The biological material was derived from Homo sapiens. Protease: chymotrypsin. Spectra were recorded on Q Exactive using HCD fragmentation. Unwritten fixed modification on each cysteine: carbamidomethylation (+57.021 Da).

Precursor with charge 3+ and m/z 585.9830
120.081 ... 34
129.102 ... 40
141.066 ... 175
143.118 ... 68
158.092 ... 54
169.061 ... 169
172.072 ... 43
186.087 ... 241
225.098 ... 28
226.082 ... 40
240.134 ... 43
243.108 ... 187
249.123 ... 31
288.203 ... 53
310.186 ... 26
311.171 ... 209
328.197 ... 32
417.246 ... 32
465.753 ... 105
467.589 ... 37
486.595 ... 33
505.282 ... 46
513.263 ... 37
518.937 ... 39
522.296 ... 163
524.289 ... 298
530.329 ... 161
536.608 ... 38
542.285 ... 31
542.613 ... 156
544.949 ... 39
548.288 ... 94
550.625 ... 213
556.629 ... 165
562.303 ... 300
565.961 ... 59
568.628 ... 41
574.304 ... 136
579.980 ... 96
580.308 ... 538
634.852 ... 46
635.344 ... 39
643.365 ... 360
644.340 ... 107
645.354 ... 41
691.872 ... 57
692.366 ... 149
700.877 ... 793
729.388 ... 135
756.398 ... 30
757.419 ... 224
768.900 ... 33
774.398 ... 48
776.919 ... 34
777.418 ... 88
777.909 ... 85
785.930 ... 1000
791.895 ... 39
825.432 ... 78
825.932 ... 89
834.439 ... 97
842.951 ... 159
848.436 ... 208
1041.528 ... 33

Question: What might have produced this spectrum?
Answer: ANGLDNKLREDLERL 99%

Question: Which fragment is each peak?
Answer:
a2 158.092
b2-17 169.061
int NG 172.072
b2 186.087
b3-18 225.098
b3-17 226.082
b3 243.108
y2 288.203
y3 417.246
y7^2 465.753
y12^3 505.282
y8^2 522.296
y13^3 524.289
y4 530.329
y14^3 562.303
precursor-18^3 579.980
precursor-17^3 580.308
y10-17^2 634.852
y10^2 643.365
y5 645.354
y11-18^2 691.872
y11-17^2 692.366
y11^2 700.877
y12^2 757.419
y6 774.398
y13-18^2 776.919
y13-17^2 777.418
y13^2 785.930
y14-17^2 834.439
y14^2 842.951